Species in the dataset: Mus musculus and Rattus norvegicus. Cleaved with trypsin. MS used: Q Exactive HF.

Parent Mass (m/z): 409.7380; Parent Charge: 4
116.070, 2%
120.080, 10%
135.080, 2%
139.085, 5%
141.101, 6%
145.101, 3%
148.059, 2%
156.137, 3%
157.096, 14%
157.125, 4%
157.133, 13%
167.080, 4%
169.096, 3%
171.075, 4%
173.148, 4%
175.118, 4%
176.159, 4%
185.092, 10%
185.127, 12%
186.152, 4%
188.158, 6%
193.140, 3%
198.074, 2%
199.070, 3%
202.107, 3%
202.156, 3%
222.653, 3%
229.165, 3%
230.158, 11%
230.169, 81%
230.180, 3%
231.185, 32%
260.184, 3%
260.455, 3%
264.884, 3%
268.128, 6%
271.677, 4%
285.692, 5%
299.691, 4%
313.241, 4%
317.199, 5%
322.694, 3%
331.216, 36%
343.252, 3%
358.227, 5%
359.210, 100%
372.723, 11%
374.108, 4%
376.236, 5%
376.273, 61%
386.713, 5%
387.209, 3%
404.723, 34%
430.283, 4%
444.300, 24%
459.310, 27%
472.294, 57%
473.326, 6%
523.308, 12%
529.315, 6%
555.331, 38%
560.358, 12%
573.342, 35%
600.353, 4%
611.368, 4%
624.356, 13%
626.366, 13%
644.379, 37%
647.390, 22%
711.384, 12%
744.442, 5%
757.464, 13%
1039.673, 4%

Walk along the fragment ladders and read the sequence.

Precursor m/z = 409.7380, charge = 4+, neutral mass = 1634.923 Da.

y ladder as read from the C-terminus, with water plus a proton (19.018) as the base:
y1 376.273: +357.255 = K(+229.16)
y2 523.308: +147.035 = M(+15.99)
y3 624.356: +101.048 = T
y4 711.384: +87.028 = S
Whole peptide (MH+) minus the last y ion: 924.55 = an open gap

The b series is read from the N-terminus and starts from a proton (1.007):
b1 359.210: +358.203 = E with the terminal +229.16
b2 472.294: +113.084 = L/I
b3 573.342: +101.048 = T
b4 644.379: +71.037 = A
b5 757.464: +113.085 = L/I

b 757.464 plus y 711.384 differs from the neutral mass plus two protons by 168.09 = a gap that may be A + P (this step gives no order)

Result: [TMT6plex]-ELTAL<gap 168.09>STM[Oxidation]K[TMT6plex], incomplete where a mass is shown. I and L are not distinguished.

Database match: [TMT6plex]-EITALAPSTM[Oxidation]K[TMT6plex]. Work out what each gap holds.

168.09: AP, 168.090 by calculation
Its calculated mass is 1634.932 Da, and the precursor gives 1634.923.

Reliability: 99%
Marked peaks: y1 (376.273); y2 (523.308); y3 (624.356); y4 (711.384); y5++ (404.723); b1 (359.210); b2 (472.294); b3 (573.342); b4 (644.379); b5 (757.464); y2-CH4SO (459.310); y3-CH4SO (560.358); y4-CH4SO (647.390); y5-CH4SO (744.442); y5-CH4SO++ (372.723); b3-H2O (555.331); b4-H2O (626.366); a1 (331.216); a2 (444.300); AP-CO internal (141.101); PS-CO internal (157.096); AL-CO internal (157.133); PS-H2O internal (167.080); AP internal (169.096); PS internal (185.092); AL internal (185.127); whole tag (230.169)